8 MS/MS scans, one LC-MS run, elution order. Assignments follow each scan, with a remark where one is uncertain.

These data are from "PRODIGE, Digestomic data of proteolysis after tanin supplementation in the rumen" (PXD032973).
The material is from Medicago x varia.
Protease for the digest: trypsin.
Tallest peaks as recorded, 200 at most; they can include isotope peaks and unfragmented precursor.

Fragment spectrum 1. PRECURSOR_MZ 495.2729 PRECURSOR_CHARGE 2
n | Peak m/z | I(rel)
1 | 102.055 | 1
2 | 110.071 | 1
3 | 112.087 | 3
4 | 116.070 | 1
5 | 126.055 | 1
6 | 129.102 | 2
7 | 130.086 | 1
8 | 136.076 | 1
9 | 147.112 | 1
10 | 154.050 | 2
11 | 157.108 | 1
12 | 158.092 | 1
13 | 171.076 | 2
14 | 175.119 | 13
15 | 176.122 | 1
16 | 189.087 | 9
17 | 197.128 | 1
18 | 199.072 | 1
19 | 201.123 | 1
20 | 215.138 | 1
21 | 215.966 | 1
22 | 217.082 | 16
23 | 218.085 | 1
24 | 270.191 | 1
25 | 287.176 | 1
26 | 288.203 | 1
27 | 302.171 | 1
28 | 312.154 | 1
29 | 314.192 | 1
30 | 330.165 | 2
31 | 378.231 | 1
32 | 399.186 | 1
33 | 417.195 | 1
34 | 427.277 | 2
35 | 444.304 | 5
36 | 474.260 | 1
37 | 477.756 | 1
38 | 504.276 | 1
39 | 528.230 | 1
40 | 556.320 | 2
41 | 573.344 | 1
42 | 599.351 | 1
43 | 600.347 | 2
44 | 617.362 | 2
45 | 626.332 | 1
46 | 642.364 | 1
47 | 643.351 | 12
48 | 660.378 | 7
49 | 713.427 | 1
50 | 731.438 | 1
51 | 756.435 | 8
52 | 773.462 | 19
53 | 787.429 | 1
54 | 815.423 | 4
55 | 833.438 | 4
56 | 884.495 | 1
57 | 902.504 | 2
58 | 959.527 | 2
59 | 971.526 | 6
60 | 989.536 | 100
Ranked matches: {"SEISELRR": "high"}
Mods: none | Mass error: +1.1 ppm | Intensity explained: 87% | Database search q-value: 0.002 | Observed mass: 988.531 Da
Peak assignments: 989.54 = prec, 773.46 = y6, 217.08 = b2, 175.12 = y1, 643.35 = y5-NH3, 189.09 = a2, 756.44 = y6-NH3, 660.38 = y5, 444.30 = y3, 815.42 = b7, 112.09 = immonium R-NH3, 556.32 = y4-NH3, 902.50 = y7, 427.28 = y3-NH3, 330.17 = b3, 378.23 = y6-H2O^2, 573.34 = y4, 218.09 = b2+i, 884.50 = y7-H2O, 787.43 = a7, 312.15 = b3-H2O, 201.12 = internal IS, 176.12 = y1+i, 642.36 = y5-H2O, 102.06 = immonium E, 287.18 = y4^2, 528.23 = b5-H2O, 314.19 = y2-NH3, 417.20 = b4, 157.11 = y1-H2O, 158.09 = y1-NH3, 199.07 = b2-H2O, 302.17 = a3, 399.19 = b4-H2O, 270.19 = internal LR

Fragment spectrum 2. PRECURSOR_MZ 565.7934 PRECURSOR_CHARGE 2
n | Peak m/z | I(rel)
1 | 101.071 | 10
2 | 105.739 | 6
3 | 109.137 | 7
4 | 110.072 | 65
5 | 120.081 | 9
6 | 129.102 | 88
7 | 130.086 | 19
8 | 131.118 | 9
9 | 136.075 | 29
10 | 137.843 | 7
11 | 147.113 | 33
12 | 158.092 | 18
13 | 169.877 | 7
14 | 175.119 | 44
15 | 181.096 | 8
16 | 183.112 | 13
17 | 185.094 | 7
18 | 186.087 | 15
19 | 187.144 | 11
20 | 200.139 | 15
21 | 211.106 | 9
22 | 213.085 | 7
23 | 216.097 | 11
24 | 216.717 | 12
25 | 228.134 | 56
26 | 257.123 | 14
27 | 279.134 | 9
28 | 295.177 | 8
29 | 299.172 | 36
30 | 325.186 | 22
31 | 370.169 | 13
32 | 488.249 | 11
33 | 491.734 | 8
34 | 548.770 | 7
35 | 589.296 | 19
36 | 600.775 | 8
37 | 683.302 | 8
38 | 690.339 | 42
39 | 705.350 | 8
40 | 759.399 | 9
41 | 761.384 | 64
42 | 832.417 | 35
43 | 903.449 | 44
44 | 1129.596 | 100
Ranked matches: {"LNAAATTTPDR": "high"}
Mods: none | Mass error: -0.4 ppm | Intensity explained: 44% | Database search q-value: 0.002 | Protein match: Non-specific lipid-transfer protein (Q45NK7) | Position in protein: 33-43 | Observed mass: 1129.572 Da
Peak assignments: 761.38 = y7, 228.13 = b2, 175.12 = y1, 903.45 = y9, 690.34 = y6, 299.17 = b3, 832.42 = y8, 589.30 = y5, 158.09 = y1-NH3, 200.14 = a2, 186.09 = internal NA, 257.12 = internal NAA, 370.17 = y3-NH3, 488.25 = y4, 211.11 = b2-NH3

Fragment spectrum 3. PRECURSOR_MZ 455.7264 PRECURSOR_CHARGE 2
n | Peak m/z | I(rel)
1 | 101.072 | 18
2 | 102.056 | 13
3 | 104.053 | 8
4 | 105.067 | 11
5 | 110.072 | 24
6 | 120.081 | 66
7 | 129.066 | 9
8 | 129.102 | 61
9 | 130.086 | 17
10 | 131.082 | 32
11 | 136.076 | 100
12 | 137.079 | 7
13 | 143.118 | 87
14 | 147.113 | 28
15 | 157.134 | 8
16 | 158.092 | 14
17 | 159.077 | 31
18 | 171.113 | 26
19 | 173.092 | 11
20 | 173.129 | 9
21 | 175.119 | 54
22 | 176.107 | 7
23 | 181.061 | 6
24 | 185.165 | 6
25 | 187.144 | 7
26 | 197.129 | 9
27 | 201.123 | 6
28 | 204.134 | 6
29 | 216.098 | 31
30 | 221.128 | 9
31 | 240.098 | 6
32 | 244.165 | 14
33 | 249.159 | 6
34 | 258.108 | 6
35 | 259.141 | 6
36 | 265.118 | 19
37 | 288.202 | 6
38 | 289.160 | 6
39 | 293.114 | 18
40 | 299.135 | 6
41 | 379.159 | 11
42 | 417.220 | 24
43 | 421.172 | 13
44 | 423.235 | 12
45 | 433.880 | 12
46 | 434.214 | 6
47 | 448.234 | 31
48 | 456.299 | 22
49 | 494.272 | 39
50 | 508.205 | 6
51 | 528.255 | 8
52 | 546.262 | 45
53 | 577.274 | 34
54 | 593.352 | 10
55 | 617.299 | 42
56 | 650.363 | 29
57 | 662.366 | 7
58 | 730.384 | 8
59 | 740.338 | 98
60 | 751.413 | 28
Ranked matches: {"AVYEC(+57.02)LR": "medium"}
Observed mass: 909.438 Da
Peak assignments: 136.08 = immonium Y, 740.34 = y5, 143.12 = a2, 175.12 = y1, 577.27 = y4, 448.23 = y3, 171.11 = b2, 158.09 = y1-NH3, 102.06 = immonium E, 137.08 = immonium Y+i, 288.20 = y2

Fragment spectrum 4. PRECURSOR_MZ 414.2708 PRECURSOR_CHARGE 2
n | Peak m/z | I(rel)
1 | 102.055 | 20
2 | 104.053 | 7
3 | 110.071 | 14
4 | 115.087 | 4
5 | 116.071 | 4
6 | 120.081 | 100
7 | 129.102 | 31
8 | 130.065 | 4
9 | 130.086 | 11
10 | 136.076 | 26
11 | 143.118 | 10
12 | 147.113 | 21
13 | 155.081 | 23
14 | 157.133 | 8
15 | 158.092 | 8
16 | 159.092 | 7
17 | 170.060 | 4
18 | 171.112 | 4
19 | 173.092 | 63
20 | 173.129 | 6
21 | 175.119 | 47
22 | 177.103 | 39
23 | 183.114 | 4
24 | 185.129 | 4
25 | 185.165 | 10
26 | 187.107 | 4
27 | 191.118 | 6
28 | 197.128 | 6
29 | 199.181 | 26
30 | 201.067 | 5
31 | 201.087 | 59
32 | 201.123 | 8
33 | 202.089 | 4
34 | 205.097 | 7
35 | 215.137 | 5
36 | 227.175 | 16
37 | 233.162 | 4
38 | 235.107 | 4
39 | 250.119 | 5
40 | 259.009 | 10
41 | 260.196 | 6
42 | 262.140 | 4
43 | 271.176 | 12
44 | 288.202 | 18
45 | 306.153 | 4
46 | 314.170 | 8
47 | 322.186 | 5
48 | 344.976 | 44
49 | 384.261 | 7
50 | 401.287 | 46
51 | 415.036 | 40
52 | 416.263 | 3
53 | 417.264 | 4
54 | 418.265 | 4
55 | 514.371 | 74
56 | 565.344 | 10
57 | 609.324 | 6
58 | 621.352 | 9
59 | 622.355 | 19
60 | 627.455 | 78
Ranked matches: {"AELLLLR": "fairly high"}
Mods: none | Mass error: -0.7 ppm | Intensity explained: 46% | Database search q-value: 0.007 | Protein match: Viral movement protein (MTR_8g080750, A0A072TUS8) | Position in protein: 231-237 | Observed mass: 826.527 Da
Peak assignments: 627.46 = y5, 514.37 = y4, 173.09 = a2, 201.09 = b2, 175.12 = y1, 401.29 = y3, 199.18 = internal LL-CO, 102.06 = immonium E, 288.20 = y2, 227.18 = internal LL, 271.18 = y2-NH3, 314.17 = b3, 158.09 = y1-NH3, 384.26 = y3-NH3, 202.09 = b2+i

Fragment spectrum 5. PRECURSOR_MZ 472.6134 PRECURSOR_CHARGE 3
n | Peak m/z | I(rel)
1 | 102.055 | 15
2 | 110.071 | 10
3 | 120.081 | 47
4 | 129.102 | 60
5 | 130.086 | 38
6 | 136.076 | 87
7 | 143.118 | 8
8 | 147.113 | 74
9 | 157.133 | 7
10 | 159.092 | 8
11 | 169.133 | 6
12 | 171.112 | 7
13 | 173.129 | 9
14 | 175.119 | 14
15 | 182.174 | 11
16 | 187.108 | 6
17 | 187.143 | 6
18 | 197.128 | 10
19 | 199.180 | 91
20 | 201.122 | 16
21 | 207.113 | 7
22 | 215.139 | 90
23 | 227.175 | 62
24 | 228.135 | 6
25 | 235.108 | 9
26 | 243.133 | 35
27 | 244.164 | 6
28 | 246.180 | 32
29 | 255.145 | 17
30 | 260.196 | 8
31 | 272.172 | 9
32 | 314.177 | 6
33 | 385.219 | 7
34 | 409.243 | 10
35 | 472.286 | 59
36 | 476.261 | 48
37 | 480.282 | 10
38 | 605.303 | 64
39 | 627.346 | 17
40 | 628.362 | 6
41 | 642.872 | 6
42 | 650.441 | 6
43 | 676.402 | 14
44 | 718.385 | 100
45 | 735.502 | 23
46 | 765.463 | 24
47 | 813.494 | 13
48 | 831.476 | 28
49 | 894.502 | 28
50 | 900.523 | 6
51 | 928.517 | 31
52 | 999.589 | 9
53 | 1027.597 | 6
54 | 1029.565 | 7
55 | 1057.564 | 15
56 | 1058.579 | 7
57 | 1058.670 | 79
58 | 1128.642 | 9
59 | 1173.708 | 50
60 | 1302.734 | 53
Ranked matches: {"LEDLRIPVAYVK": "high"}
Mods: none | Mass error: -0.0 ppm | Intensity explained: 47% | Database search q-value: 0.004 | Observed mass: 1414.818 Da
Peak assignments: 215.14 = a2, 136.08 = immonium Y, 1058.67 = y9, 147.11 = y1, 129.10 = y1-H2O, 1302.73 = y11, 1173.71 = y10, 130.09 = y1-NH3, 243.13 = b2, 246.18 = y2, 627.35 = b5, 102.06 = immonium E, 676.40 = y6, 409.24 = y3, 480.28 = y4, 197.13 = internal PV, 235.11 = internal AY, 143.12 = internal VA-CO, 385.22 = internal DLR, 207.11 = internal AY-CO, 171.11 = internal VA, 314.18 = b5^2, 642.87 = y11-H2O^2, 169.13 = internal PV-CO

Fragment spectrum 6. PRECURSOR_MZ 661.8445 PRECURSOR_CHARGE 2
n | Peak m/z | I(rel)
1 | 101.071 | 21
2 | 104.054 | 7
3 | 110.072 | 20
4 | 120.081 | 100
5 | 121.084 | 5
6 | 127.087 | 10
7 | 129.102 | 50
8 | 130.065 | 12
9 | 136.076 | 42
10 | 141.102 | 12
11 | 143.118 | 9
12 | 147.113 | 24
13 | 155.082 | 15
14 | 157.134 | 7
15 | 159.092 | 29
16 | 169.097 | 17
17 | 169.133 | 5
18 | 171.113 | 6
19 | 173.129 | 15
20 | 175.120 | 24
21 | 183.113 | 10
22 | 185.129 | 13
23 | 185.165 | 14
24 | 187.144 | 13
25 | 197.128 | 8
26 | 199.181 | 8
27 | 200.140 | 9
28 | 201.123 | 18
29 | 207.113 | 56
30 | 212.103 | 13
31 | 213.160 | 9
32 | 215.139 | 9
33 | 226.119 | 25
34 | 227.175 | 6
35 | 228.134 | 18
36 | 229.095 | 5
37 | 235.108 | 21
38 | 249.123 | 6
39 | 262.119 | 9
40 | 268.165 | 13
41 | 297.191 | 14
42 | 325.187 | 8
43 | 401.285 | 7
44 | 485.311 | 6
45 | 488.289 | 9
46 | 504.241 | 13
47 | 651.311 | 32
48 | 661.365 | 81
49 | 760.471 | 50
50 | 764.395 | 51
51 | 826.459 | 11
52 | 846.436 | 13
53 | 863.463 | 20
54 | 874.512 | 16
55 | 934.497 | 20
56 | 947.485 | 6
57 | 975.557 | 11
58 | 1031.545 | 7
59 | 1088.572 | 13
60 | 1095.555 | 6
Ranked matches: {"SFGPAVIFNNEK": "fairly high"}
Mods: none | Mass error: +5.9 ppm | Intensity explained: 43% | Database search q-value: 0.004 | Observed mass: 1321.674 Da
Peak assignments: 120.08 = immonium F, 207.11 = a2, 764.40 = y6, 129.10 = y1-H2O, 651.31 = y5, 226.12 = internal GPA, 147.11 = y1, 235.11 = b2, 934.50 = y8, 863.46 = y7, 268.17 = internal PAV, 1088.57 = y10, 846.44 = y7-NH3, 504.24 = y4, 325.19 = internal GPAV, 1031.55 = y9, 121.08 = immonium F+i

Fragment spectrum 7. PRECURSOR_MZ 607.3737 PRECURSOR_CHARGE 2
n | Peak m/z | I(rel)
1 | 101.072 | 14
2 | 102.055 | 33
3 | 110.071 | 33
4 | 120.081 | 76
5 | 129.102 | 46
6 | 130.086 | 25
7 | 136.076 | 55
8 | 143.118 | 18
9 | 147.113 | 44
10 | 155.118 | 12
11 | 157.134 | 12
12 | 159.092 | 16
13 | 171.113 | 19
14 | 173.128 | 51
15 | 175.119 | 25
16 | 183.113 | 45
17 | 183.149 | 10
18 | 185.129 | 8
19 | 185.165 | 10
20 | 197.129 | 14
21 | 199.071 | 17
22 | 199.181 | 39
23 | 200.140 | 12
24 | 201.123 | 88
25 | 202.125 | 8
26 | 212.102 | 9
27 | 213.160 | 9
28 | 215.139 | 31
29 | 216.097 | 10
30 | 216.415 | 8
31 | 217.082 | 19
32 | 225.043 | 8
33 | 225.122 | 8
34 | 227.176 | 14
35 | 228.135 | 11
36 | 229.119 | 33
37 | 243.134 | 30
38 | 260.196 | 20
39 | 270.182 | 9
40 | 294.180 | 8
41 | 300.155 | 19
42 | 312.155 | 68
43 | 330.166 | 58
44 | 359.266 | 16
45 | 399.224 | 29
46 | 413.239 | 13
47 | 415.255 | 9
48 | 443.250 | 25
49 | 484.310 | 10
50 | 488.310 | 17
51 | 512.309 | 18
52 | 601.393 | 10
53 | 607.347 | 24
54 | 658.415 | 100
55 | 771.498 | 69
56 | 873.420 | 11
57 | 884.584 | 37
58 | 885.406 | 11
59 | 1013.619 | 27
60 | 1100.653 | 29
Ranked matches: {"LSELIGIEVIK": "high"}
Mods: none | Mass error: -0.1 ppm | Intensity explained: 73% | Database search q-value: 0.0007 | Protein match: Phosphoglycerate kinase (11421966, G7IT85) | Position in protein: 157-167 | Observed mass: 1212.733 Da
Peak assignments: 658.42 = y6, 201.12 = b2, 771.50 = y7, 312.16 = b3-H2O, 330.17 = b3, 173.13 = a2, 129.10 = y1-H2O, 183.11 = b2-H2O, 147.11 = y1, 199.18 = internal LI-CO, 884.58 = y8, 102.06 = immonium E, 229.12 = internal EV, 215.14 = internal EL-CO, 243.13 = internal EL, 1100.65 = y10, 399.22 = internal GIEV, 1013.62 = y9, 443.25 = b4, 130.09 = y1-NH3, 260.20 = y2, 300.16 = internal GIE, 171.11 = internal IG, 217.08 = internal SE, 143.12 = internal IG-CO, 199.07 = internal SE-H2O, 488.31 = y4, 359.27 = y3, 227.18 = internal LI, 413.24 = internal ELIG, 185.17 = internal VI-CO, 601.39 = y5, 213.16 = internal VI, 415.26 = a4, 202.13 = b2+i, 225.12 = internal EL-H2O

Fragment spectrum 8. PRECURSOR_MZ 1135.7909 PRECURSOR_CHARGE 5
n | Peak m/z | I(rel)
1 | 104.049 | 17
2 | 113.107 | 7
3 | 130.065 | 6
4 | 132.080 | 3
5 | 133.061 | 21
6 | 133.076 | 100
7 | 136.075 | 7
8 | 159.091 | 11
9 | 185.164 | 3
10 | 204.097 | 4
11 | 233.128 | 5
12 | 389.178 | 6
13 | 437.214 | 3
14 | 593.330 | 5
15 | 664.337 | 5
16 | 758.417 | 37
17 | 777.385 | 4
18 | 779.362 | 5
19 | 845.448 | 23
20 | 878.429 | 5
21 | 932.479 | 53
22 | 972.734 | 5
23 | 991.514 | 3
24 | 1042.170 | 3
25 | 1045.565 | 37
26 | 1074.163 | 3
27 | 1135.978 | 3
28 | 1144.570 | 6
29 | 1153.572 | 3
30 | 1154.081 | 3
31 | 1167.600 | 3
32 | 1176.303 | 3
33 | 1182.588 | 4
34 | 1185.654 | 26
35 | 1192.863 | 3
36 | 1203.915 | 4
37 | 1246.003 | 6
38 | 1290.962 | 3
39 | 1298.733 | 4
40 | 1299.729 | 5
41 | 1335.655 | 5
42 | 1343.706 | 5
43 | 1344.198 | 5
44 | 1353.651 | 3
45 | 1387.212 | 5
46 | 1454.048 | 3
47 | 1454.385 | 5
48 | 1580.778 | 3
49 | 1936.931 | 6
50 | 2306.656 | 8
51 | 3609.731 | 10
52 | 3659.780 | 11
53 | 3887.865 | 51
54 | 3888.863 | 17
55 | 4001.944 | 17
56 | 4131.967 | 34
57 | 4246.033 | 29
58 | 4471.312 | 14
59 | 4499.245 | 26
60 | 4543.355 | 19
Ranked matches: unassigned
Observed mass: 5673.918 Da